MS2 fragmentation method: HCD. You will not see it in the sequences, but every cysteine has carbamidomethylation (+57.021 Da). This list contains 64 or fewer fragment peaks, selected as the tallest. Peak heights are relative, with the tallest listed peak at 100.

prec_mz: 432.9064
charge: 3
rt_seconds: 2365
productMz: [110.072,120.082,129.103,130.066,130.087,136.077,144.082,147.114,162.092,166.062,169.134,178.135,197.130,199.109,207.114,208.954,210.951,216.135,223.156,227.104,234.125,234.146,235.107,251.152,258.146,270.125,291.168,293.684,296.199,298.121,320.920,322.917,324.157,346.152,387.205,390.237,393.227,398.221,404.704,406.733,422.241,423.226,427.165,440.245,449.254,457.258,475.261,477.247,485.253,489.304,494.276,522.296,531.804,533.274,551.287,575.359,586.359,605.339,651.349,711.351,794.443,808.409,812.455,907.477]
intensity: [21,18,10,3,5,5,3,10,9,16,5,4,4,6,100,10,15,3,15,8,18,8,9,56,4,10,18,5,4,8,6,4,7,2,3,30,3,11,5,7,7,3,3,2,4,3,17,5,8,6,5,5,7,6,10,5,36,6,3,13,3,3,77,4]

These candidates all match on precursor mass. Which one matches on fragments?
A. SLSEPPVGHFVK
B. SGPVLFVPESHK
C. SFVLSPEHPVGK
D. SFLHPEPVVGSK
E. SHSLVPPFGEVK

Choose D, SFLHPEPVVGSK. Per candidate, the matched b and y ions number 3 for A, 2 for B, 4 for C, 18 for D and 2 for E.

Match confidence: near certain, 99%
Peak assignments: [(110.072, "immonium H"), (120.082, "immonium F"), (129.103, "y1-H2O"), (130.087, "y1-NH3"), (147.114, "y1"), (169.134, "internal-PV-CO"), (197.130, "internal-PV"), (199.109, "internal-PE-CO"), (207.114, "a2"), (216.135, "y2-H2O"), (223.156, "internal-LH-CO"), (227.104, "internal-PE"), (234.125, "b4-H2O^2"), (234.146, "y2"), (235.107, "b2"), (251.152, "internal-LH"), (291.168, "y3"), (293.684, "y6^2"), (296.199, "internal-PVV"), (324.157, "internal-PEP"), (390.237, "y4"), (398.221, "y8-NH3^2"), (404.704, "b7^2"), (406.733, "y8^2"), (423.226, "internal-PEPV"), (457.258, "a4"), (475.261, "y9^2"), (477.247, "internal-LHPE"), (485.253, "b4"), (489.304, "y5"), (522.296, "internal-PEPVV"), (531.804, "y10^2"), (586.359, "y6"), (605.339, "y11^2"), (711.351, "b6"), (794.443, "y8-H2O"), (808.409, "b7"), (812.455, "y8"), (907.477, "b8")]